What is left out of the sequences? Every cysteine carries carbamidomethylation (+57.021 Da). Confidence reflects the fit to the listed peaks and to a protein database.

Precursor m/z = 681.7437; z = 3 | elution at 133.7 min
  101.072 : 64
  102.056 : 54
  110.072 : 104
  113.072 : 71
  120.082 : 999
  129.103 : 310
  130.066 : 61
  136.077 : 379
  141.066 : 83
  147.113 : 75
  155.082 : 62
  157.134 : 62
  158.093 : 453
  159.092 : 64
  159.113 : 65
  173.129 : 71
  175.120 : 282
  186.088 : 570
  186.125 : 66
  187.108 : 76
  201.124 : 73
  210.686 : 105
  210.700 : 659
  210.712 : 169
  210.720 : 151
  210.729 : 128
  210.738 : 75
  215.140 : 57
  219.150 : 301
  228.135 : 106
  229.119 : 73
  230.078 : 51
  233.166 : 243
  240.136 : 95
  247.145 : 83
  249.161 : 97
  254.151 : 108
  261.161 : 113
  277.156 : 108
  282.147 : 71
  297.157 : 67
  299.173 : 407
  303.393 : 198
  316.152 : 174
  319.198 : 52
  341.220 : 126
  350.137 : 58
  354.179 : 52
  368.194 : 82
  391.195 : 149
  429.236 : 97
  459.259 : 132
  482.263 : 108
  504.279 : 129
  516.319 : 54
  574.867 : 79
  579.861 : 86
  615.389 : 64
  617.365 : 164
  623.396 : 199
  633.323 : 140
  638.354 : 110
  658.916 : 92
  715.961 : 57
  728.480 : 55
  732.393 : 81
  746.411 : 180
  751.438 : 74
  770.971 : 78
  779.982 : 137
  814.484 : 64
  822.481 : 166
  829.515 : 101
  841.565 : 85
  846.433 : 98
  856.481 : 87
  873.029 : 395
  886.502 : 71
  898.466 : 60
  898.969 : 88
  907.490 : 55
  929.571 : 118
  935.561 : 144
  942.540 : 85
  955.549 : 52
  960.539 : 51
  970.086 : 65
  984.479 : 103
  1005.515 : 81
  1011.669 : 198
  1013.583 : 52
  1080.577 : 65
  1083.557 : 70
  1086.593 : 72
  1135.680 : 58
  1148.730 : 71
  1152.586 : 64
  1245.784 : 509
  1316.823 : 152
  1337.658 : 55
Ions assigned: y1 175.120 | y6 728.480 | y7 841.565 | y9 1011.669 | y10 1148.730 | y10 2+ 574.867 | y11 1245.784 | y11 2+ 623.396 | y12 1316.823 | y12 2+ 658.916 | y14 2+ 779.982 | y15 2+ 829.515 | y16 2+ 873.029 | y17 2+ 929.571 | b2 186.088 | b3 299.173 | y14-H2O 2+ 770.971 | b3-NH3 282.147 | b4-H2O 368.194 | a2 158.093 | int SVE 316.152 | int ISVE 429.236 | Imm-Q 101.072 | Imm-E 102.056 | Imm-H 110.072
Plausible peptides:
1) NAISVEIAPHGLLQAILKR	99%
Modified residues: none
Elemental formula: C92H159N27O25
Precursor mass error: +4.5 ppm
Share of listed intensity explained: 34%
Bond coverage: 11 of 18
Precursor neutral mass: 2042.209 Da
Order taken from the database: N1-A2, E6-I7, G11-L12, Q14-K18

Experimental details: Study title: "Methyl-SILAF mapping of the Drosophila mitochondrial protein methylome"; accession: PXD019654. Organism: Drosophila melanogaster. Protease used: trypsin. Fragmentation was done with HCD.